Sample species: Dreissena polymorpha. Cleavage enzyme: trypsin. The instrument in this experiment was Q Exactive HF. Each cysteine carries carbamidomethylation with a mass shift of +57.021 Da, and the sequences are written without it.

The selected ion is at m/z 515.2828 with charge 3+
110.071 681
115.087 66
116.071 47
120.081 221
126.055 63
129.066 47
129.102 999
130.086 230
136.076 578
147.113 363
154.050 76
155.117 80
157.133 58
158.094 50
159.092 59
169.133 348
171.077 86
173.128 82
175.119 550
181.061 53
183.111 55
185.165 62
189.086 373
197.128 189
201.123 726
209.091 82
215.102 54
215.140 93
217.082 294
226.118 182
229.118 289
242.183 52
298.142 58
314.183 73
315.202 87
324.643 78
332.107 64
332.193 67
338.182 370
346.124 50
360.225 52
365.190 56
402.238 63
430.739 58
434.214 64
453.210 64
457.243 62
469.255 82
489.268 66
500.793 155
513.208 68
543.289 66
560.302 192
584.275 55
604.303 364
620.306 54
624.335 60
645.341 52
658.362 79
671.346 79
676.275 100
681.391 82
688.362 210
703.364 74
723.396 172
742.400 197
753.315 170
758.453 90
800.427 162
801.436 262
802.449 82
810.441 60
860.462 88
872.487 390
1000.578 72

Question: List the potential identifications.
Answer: VEDSLKAIQAENVK
Estimated probability: 0.99
Alternative assignments: none

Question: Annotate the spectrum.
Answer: {"129.102": "y1-H2O", "130.086": "y1-NH3", "147.113": "y1", "201.123": "a2", "229.118": "b2", "332.107": "internal EDS", "360.225": "y3", "489.268": "y4", "500.793": "y9(2+)", "560.302": "y5", "658.362": "y12(2+)", "671.346": "y6-NH3", "688.362": "y6", "801.436": "y7", "872.487": "y8", "1000.578": "y9"}

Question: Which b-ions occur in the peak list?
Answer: b2.

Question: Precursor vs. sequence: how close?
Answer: The expected m/z is 515.2824, making the error +0.8 ppm.

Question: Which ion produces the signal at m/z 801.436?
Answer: That peak, m/z 801.436, is y7: the last 7 residues (IQAENVK), charge 1+.

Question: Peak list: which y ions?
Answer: y1, y3, y4, y5, y6, y7, y8, y9 and y12.